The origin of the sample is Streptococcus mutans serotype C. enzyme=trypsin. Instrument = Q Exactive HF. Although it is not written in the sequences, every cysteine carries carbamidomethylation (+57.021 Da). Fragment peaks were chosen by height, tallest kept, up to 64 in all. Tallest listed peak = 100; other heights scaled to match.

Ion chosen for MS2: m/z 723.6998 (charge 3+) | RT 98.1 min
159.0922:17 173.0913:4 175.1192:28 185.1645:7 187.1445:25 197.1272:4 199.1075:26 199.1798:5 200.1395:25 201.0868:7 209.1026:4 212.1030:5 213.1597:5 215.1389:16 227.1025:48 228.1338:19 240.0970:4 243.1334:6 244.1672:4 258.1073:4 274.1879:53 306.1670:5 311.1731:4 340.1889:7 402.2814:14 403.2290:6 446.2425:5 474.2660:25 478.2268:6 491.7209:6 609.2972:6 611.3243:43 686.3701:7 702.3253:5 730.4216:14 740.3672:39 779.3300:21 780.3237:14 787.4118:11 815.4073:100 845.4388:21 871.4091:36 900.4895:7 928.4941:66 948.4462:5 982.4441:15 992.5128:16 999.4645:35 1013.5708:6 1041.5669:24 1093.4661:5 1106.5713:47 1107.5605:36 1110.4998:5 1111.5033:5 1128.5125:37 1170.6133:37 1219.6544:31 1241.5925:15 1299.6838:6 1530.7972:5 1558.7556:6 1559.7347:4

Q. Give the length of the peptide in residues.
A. 18 residues in total.

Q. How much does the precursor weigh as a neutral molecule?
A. 2168.078 Da = 3 × (m/z − 1.00728).

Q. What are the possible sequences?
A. IMRDVAEILEQMEHAEVR
Confidence: very strong

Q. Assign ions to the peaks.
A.
173.0913: int AE-28
175.1192: y1
201.0868: int AE
209.1026: int HA
215.1389: int EI-28
240.0970: int EQ-18
243.1334: int EI
258.1073: int EQ
274.1879: y2
306.1670: y5(2+)
403.2290: y3
474.2660: y4
491.7209: y8-17(2+)
611.3243: y5
686.3701: b6
740.3672: y6
787.4118: a7
815.4073: b7
871.4091: y7
900.4895: a8
928.4941: b8
948.4462: b16(2+)
982.4441: y8-17
999.4645: y8
1041.5669: b9
1110.4998: y9-18
1111.5033: y9-18 13C
1128.5125: y9
1170.6133: b10
1241.5925: y10
1558.7556: b13

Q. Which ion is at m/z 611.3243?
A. m/z 611.3243 is due to y5, that is, the last 5 residues (HAEVR), charge 1+.

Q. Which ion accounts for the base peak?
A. The peak at m/z 815.4073 is the ion b7, which here means the first 7 residues (IMRDVAE), charge 1+.